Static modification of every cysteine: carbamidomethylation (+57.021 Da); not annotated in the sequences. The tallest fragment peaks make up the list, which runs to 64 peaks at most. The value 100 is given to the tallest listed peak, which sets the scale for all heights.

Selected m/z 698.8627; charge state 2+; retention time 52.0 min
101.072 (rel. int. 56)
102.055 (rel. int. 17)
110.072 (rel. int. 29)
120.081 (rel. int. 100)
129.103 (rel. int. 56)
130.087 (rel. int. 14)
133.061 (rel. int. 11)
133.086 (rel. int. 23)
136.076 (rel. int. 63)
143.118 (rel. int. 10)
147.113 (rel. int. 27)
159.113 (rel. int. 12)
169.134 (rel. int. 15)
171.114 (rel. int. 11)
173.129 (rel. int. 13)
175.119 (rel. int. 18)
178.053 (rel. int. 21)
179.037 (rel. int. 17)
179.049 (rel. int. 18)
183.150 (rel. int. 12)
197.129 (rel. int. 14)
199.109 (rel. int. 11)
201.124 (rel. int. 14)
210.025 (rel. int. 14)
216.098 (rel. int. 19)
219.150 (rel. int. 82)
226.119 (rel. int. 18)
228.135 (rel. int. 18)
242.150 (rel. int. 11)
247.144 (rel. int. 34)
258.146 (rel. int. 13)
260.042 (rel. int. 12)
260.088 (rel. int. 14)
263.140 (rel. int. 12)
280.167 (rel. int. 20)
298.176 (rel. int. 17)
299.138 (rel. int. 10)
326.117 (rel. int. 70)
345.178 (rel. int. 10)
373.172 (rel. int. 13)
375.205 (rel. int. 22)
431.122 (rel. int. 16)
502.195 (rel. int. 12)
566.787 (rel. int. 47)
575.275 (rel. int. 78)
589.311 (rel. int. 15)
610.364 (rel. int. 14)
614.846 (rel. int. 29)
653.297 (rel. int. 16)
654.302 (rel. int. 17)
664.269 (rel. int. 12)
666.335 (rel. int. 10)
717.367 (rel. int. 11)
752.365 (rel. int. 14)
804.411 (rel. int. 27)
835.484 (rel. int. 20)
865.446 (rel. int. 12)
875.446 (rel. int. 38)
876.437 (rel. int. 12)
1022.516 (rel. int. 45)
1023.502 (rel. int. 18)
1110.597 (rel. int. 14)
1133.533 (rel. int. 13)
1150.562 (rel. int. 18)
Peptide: FVQFASQEIAEK
Assignment confidence: low
Lower-ranked matches: FVQFASQELAEK (low)
Fragment matches (top candidate): 101.072 Q immonium; 102.055 E immonium; 120.081 F immonium; 129.103 y_1-H2O+; 130.087 y_1-NH3+; 147.113 y_1+; 219.150 a_2+; 247.144 b_2+; 258.146 y_2-H2O+; 375.205 b_3+; 566.787 y_10-H2O++; 589.311 y_5+; 717.367 y_6+; 804.411 y_7+; 875.446 y_8+; 1022.516 y_9+; 1133.533 y_10-NH3+; 1150.562 y_10+

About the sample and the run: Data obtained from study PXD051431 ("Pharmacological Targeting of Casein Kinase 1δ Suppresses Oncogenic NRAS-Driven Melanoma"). Species of origin: Homo sapiens. The study asks how oncogenic NRAS Q61 mutants are stabilised in melanoma and identifies CK1δ and the deubiquitinase USP46 as regulators. Tandem affinity purification coupled to mass spectrometry was used to find interactors of FLAG-S-tagged NRAS Q61R and USP46, compared with an empty vector control, in melanoma cells. Recorded for this sample: strain: SK-MEL-103; material: cells; treatment: bait: empty vector (FLAG-S); extract: tandem affinity purification (anti-FLAG then S-protein). The proteins had been digested by trypsin. The fragmentation method was HCD, and the measurements were made on Q Exactive.